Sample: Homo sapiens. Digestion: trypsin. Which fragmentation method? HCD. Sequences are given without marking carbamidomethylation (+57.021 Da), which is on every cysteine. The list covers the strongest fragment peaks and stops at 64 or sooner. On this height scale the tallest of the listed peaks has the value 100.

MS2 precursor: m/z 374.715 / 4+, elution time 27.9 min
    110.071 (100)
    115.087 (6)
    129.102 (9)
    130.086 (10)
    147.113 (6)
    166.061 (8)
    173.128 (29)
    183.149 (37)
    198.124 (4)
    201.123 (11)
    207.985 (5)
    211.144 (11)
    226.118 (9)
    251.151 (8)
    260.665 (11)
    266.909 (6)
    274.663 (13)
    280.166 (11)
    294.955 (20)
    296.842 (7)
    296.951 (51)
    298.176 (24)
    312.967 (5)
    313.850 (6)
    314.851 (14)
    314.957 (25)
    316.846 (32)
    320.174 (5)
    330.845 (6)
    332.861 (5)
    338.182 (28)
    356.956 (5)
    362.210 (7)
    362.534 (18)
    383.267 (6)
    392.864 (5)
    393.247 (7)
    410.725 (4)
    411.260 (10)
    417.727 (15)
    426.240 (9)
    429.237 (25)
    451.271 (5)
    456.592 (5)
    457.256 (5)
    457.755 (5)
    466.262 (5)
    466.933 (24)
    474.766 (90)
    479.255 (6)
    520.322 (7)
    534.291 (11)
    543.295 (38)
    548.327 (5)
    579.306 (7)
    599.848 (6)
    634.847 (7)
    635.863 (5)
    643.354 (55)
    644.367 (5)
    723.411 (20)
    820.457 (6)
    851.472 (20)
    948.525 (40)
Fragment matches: 147.11: y1; 723.41: y6; 362.21: y6^2+; 851.47: y7; 426.24: y7^2+; 948.53: y8; 474.77: y8^2+; 316.85: y8^3+; 543.30: y9^2+; 362.53: y9^3+; 643.35: y11^2+; 429.24: y11^3+; 466.93: y12^3+; 211.14: b2; 298.18: b3; 411.26: b4; 274.66: b5^2+; 129.10: y1-H2O; 130.09: y1-NH3; 417.73: y7-NH3^2+; 534.29: y9-H2O^2+; 280.17: b3-H2O; 393.25: b4-H2O; 183.15: a2; 383.27: a4; 173.13: internal-LS-CO; 198.12: internal-PQ-CO; 201.12: internal-LS; 226.12: internal-PQ; 251.15: internal-IH; 320.17: internal-RY; 338.18: internal-SIH; 110.07: Imm-H
ID: PLSIHPQGIRYSK (confidence 0.99)
Modifications: none | Monoisotopic mass: 1494.8307 Da | Matched intensity: 73% | Bond coverage: 8 of 12 | From protein: Coagulation factor V (F5, P12259) | Observed mass: 1494.831 Da | Order not fixed by the main ion series: G8-S12